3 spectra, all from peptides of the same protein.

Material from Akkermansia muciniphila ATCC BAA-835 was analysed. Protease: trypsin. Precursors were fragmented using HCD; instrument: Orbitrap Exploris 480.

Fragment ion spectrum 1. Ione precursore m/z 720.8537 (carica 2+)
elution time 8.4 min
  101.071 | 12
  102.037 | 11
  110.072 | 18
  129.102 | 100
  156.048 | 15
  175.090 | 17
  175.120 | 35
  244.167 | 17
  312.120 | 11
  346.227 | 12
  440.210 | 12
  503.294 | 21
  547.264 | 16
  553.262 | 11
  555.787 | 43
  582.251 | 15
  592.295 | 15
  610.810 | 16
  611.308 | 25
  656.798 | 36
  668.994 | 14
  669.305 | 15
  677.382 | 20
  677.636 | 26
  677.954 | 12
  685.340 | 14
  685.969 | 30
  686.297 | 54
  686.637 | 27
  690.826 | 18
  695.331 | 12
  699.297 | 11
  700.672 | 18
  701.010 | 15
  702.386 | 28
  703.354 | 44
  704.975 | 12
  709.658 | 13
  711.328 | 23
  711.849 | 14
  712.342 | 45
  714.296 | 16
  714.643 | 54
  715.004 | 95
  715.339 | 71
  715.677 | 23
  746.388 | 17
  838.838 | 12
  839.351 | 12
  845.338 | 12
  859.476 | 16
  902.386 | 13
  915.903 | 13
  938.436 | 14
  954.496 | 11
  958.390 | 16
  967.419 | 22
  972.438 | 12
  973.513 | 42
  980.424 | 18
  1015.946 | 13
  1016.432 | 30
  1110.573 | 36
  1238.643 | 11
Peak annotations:
mz,ion
101.071,immonium Q
110.072,immonium H
129.102,y1-H2O
175.090,a2
503.294,y4
547.264,y9-NH3++
555.787,y9++
582.251,b5
610.810,y10-H2O++
611.308,y10-NH3++
685.340,y11++
695.331,b6
711.849,precursor-H2O++
712.342,precursor-NH3++
746.388,y6
859.476,y7
938.436,b8
973.513,y8
1110.573,y9
1238.643,y10
First choice: AMQHNLQDAERK (99%)

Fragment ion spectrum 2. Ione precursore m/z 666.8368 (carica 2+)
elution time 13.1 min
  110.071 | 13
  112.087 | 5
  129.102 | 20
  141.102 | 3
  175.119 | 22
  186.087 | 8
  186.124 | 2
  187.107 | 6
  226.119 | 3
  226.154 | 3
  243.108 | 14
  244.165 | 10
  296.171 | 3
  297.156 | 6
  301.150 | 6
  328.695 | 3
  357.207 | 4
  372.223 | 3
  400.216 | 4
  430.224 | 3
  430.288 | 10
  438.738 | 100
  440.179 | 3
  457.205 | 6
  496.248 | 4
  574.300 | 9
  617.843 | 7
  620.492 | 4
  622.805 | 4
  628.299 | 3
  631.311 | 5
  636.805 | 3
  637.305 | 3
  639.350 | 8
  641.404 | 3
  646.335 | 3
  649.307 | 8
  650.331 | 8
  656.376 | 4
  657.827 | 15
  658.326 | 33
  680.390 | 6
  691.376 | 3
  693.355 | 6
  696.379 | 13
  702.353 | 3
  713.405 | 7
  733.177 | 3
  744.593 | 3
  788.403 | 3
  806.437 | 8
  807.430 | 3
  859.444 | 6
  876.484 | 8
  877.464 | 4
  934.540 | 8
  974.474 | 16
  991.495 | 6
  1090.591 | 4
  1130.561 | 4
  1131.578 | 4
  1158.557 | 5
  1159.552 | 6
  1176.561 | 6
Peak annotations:
mz,ion
112.087,immonium R-NH3
175.119,y1
186.087,b2
243.108,b3
357.207,y6++
430.224,y7-NH3++
430.288,y3
438.738,y7++
440.179,b5-NH3
457.205,b5
496.248,y8++
574.300,y10++
622.805,y11-NH3++
631.311,y11++
639.350,y5-NH3
656.376,y5
657.827,precursor-H2O++
658.326,precursor-NH3++
696.379,y6-NH3
713.405,y6
859.444,y7-NH3
876.484,y7
974.474,y8-NH3
991.495,y8
1130.561,y10-NH3
1158.557,b11
1159.552,b11 iso1
First choice: ANGVDYGPEVRR (99%)

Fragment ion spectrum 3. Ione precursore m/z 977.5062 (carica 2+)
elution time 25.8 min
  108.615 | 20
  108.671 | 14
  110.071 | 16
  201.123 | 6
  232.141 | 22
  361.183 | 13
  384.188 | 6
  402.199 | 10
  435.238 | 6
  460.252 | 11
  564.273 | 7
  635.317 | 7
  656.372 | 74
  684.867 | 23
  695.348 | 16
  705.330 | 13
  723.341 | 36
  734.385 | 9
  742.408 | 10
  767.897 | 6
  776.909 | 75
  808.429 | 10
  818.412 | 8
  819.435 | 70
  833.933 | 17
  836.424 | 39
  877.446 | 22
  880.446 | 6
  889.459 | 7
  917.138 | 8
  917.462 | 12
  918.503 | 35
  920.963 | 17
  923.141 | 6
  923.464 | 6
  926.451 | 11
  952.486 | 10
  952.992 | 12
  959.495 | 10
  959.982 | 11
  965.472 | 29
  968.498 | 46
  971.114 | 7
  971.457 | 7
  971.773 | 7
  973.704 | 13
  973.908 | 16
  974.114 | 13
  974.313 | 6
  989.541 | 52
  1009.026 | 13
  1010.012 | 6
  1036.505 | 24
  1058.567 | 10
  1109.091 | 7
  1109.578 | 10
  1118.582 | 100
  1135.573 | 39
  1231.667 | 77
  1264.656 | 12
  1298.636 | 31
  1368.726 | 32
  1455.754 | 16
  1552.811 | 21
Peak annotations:
mz,ion
110.071,immonium H
201.123,b2
232.141,y2
361.183,y3
384.188,b4-H2O
402.199,b4
435.238,int(PSHL)
460.252,y4
635.317,int(PSHLEA)
656.372,y6
684.867,y12++
695.348,a7
705.330,b7-H2O
723.341,b7
767.897,y14-H2O++
776.909,y14++
808.429,a8
818.412,b8-H2O
819.435,y7
833.933,y15++
836.424,b8
877.446,y16++
918.503,y8
920.963,y17++
965.472,b9
968.498,precursor-H2O++
989.541,y9
1036.505,b10
1118.582,y10
1135.573,b11
1231.667,y11
1298.636,b12
1368.726,y12
1455.754,y13
1552.811,y14
First choice: LSSNPSHLEAVYPVVEGR (99%)

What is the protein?
oxoglutarate dehydrogenase (succinyl-transferring) (Amuc_1693, B2UM67).

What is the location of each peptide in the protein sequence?
ANGVDYGPEVRR (173-184), LSSNPSHLEAVYPVVEGR (301-318), AMQHNLQDAERK (321-332).

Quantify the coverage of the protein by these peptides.
5% coverage, from 42 of 921 residues.